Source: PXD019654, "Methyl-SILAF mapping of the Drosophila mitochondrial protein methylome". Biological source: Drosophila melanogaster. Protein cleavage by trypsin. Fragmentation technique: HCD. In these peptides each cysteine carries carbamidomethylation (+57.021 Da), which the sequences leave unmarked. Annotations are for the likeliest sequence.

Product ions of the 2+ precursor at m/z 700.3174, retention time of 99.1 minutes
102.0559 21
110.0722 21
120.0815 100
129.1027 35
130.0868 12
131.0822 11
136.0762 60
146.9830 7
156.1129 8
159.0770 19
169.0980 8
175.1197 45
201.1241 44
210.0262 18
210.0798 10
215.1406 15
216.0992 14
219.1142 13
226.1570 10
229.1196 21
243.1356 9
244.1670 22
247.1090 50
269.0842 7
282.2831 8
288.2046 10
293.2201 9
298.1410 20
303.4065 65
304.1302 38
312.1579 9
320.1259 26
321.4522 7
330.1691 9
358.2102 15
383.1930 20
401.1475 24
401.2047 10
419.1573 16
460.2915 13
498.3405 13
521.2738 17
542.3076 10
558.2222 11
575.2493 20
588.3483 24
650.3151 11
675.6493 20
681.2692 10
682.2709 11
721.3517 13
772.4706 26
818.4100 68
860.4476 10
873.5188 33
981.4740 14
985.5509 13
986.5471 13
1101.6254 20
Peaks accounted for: 102.0559: imm. E, 120.0815: imm. F, 129.1027: y1-H2O, 130.0868: y1-NH3, 136.0762: imm. Y, 219.1142: a2, 226.1570: y2-H2O, 244.1670: y2, 247.1090: b2, 298.1410: internal-PAE, 304.1302: b3, 320.1259: internal-FGD, 358.2102: y3, 401.1475: b4-H2O, 419.1573: b4, 521.2738: y4, 575.2493: internal-PAEYN, 650.3151: y5, 721.3517: y6, 818.4100: y7, 981.4740: y8
Peptide call: (fo)-AFGDYPAEYNPK, probability 85%
Modifications: formylation on the N-terminus | Molecular formula: C65H86N14O21 | Calculated mass: 1398.6092 Da | Precursor mass error: +7.9 ppm | Matched intensity: 49% | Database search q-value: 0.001 | Measured neutral mass: 1398.620 Da | Order taken from the database: A1-F2, P11-K12